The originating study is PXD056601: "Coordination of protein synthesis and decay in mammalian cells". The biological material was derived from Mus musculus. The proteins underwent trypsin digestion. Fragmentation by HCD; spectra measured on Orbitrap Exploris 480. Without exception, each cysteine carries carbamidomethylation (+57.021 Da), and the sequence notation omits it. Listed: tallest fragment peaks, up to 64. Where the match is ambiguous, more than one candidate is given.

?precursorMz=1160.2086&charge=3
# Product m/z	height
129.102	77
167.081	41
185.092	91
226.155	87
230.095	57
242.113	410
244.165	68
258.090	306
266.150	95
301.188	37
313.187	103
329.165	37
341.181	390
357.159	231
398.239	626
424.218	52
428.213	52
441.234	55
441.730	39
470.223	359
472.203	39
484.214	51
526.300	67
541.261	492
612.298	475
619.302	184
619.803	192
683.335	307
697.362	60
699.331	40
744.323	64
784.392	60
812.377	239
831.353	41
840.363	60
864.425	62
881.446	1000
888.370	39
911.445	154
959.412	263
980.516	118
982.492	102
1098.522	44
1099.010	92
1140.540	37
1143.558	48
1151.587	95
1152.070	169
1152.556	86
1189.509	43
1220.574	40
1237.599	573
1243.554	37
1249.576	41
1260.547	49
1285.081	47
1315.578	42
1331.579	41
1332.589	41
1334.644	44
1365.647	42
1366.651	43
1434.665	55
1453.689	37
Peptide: [Acetyl]-AAGVEAAAEVAATEPKMEEESGAPCVPSGNGAPGPK
Confidence in the match: near certain
Lower-ranked matches: n/a
Modified residues: acetylation on the N-terminus
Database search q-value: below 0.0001
Protein match: Heterogeneous nuclear ribonucleoprotein M (Hnrnpm, Q9D0E1)
Residues: 2-37
Organism: Mus musculus
Interpreted peaks: y1-H2O (129.102), b2-H2O (167.081), b2 (185.092), y2-H2O (226.155), int(PC-CO) (230.095), b3 (242.113), y2 (244.165), int(PC) (258.090), y3 (301.188), a4 (313.187), b4 (341.181), int(PCV) (357.159), y4 (398.239), b5 (470.223), int(PSGNGA) (484.214), y6 (526.300), b6 (541.261), b7 (612.298), y13++ (619.302), y13++ 13C (619.803), b8 (683.335), y8 (697.362), int(PKMEEE) (744.323), y9 (784.392), b9 (812.377), y10-NH3 (864.425), y10 (881.446), b10 (911.445), y11 (980.516), y12 (1140.540), y13-NH3 (1220.574), y13 (1237.599), y15 (1365.647), y15 13C (1366.651), y16-H2O (1434.665)